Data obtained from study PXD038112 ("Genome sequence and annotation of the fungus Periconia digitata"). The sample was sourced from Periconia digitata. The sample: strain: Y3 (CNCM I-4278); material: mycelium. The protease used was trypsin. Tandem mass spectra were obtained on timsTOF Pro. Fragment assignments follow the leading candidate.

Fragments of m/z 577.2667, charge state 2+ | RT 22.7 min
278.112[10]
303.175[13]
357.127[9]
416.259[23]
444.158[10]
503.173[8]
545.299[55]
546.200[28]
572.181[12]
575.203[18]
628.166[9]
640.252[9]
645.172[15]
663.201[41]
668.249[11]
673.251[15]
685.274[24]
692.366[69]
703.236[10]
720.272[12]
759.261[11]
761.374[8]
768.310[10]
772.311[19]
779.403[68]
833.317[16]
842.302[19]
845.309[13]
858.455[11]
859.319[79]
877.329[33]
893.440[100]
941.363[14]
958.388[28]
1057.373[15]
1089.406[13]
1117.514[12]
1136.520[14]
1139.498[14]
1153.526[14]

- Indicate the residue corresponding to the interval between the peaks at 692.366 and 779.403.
  gap=87.037; residue=serine (S); residue mass=87.032

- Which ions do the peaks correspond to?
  {"303.175": "y3+", "416.259": "y4+", "545.299": "y5+", "692.366": "y6+", "779.403": "y7+", "893.440": "y8+", "1153.526": "precursor+"}

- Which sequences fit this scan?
  EMNSFELAGR
Est. probability: 99%

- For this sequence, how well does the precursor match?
  The expected m/z is 577.2690, making the error -3.9 ppm.